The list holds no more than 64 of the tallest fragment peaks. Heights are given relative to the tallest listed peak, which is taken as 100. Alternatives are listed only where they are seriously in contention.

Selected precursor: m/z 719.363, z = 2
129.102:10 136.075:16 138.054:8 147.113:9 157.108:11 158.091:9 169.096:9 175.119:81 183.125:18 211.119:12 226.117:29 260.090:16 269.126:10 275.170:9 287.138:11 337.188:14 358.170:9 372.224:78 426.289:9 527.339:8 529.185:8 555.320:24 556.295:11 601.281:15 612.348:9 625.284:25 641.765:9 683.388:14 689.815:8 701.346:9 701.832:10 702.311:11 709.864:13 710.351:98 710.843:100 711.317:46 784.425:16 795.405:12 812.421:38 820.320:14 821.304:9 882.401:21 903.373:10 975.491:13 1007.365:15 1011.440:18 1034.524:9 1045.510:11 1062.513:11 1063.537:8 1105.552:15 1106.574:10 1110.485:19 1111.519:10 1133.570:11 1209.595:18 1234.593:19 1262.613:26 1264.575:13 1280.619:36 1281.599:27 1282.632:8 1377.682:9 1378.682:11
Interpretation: RAVVEQEYSAER as its M+1 isotope (prob. 0.99)
Mods: none
Bond coverage: 11 of 11
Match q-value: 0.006
Marked peaks:
136.08 imm(Y)
157.11 y1-H2O
158.09 y1-NH3
175.12 y1
211.12 b2-NH3
287.14 y2-NH3
358.17 y3-NH3
426.29 b4
555.32 b5
625.28 y5
683.39 b6
709.86 precursor-H2O²⁺
710.35 precursor-NH3²⁺
795.41 b7-NH3
812.42 b7
882.40 y7
975.49 b8
1011.44 y8
1034.52 a9
1045.51 b9-NH3
1062.51 b9
1110.49 y9
1133.57 b10
1209.60 y10
1262.61 b11
1280.62 y11

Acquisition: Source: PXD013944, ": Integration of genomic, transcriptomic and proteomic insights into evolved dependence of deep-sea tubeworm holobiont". Sample details: organism: Paraescarpia echinospica with endosymbiont; material: trophosome; setting: deep-sea cold seep. The proteins underwent trypsin digestion. Data were collected on LTQ Orbitrap.